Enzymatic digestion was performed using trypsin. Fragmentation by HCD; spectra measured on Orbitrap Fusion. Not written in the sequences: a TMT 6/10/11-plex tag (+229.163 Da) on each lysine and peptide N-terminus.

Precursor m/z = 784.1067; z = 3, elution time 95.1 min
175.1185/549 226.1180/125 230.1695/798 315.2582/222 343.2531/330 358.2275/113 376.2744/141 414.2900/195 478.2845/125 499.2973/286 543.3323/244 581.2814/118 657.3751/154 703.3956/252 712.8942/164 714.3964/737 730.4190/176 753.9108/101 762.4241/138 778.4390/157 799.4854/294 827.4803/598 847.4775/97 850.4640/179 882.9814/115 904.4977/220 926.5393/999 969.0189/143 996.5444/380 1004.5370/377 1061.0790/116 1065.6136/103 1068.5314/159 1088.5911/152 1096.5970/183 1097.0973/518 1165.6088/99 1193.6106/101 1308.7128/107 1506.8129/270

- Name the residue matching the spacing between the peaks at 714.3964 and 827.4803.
  The step is 113.0839; leucine or isoleucine (L/I) has residue mass 113.0841 and matches it.

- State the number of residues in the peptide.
  The peptide has 20 residues.

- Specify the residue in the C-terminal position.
  Residue: arginine (R).

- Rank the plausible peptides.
  1. LAENGLPTGWRPVGSLNLAR, 99%

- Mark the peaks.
  175.1185 [y1], 230.1695 [cleaved tag], 315.2582 [a1], 343.2531 [b1], 414.2900 [b2], 543.3323 [b3], 657.3751 [b4], 712.8942 [b11++], 714.3964 [b5], 730.4190 [y7], 753.9108 [y14-NH3++], 762.4241 [y14++], 778.4390 [precursor-NH3+++], 799.4854 [a6], 827.4803 [b6], 847.4775 [y16++], 882.9814 [b15++], 904.4977 [y17++], 926.5393 [y9], 969.0189 [y18++], 996.5444 [b17++], 1004.5370 [y19++], 1065.6136 [y10-NH3], 1308.7128 [y12-NH3], 1506.8129 [y14-NH3]

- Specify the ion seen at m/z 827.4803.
  The signal at m/z 827.4803 is annotated b6: the first 6 residues (LAENGL), charge 1+.

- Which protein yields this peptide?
  RE39339p (Pdpr, Q8MQN6), residues 139 to 158.